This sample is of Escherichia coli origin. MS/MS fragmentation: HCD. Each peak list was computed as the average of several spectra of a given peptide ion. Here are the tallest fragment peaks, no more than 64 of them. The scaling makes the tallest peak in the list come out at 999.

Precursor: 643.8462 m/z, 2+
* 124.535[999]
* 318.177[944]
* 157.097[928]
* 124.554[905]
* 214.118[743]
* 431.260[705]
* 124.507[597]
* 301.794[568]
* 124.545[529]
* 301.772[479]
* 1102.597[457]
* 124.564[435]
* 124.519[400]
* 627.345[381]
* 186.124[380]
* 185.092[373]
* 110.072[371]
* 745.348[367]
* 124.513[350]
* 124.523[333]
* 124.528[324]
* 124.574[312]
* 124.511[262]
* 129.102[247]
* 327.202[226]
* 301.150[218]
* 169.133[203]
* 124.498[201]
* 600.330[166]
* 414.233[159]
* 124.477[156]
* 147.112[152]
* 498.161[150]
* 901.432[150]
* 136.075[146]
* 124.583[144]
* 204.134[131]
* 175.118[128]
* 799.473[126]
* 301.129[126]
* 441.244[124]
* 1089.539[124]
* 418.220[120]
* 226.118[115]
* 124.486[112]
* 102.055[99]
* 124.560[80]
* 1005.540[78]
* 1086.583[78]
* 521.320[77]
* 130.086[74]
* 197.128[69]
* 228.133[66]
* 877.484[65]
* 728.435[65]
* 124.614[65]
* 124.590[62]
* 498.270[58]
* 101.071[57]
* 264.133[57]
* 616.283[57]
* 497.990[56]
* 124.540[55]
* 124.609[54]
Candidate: SPPQQIDAFRK (90%)
Calculated mass: 1285.6779 Da | Order not fixed by the main ion series: Q5-D7, A8-R10
Identified fragments:
147.112: y1
521.320: y4
877.484: y7
1005.540: y8
1102.597: y9
600.330: y10++
185.092: b2
129.102: y1-H2O
130.086: y1-NH3
264.133: b3-H2O
157.097: a2
101.071: Imm-Q